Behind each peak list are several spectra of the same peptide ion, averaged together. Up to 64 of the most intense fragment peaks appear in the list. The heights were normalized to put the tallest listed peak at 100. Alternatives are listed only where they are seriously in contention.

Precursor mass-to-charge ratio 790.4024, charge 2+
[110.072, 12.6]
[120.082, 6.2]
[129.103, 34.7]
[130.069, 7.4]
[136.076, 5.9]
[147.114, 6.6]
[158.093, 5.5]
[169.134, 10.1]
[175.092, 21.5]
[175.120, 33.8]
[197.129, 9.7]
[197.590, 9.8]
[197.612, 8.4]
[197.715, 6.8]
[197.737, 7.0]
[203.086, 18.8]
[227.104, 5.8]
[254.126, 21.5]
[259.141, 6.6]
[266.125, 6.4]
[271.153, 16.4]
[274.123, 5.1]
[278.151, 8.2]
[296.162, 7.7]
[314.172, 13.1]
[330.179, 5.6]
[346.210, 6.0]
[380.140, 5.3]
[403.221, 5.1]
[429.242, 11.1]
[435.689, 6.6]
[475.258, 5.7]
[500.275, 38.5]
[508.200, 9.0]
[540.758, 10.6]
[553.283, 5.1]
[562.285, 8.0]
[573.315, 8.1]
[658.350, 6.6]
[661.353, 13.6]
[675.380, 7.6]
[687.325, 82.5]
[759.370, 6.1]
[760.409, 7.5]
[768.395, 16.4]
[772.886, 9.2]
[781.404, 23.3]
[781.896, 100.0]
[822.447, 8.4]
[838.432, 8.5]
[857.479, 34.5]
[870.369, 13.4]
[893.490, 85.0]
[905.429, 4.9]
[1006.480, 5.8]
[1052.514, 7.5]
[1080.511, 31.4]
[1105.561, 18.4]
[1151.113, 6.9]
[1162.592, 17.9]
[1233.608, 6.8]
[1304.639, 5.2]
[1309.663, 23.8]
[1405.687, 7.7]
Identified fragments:
y1 +R 175.120
y6 675.380
y7 +F 822.447
y8 +A 893.490
y11 +GPD 1162.592
y12 +F 1309.663
b2 +NR 271.153
b6 687.325
b8 +AF 905.429
b9 +T 1006.480
b10 +V 1105.561
b10++ 553.283
b11 +Q 1233.608
b12 +A 1304.639
b13 +T 1405.687
y1-NH3 158.093
y2-NH3 259.141
y3-NH3 330.179
y6-NH3 658.350
y7-NH3++ 403.221
b2-NH3 254.126
prec-H2O++ 781.404
prec-NH3++ 781.896
imm. F 120.082
Likeliest peptide: NRFGPDAFTVQATR
ID confidence: very strong
Close rivals: none close
Explained intensity: 52%; Cleavages seen: 10 of 13; Protein: NADH-quinone oxidoreductase subunit C/D (nuoC, P33599); Species: Escherichia coli; Stretches of unproven order: N1-R2, G4-D6

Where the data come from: The sample was taken from Escherichia coli. The fragments were produced by HCD.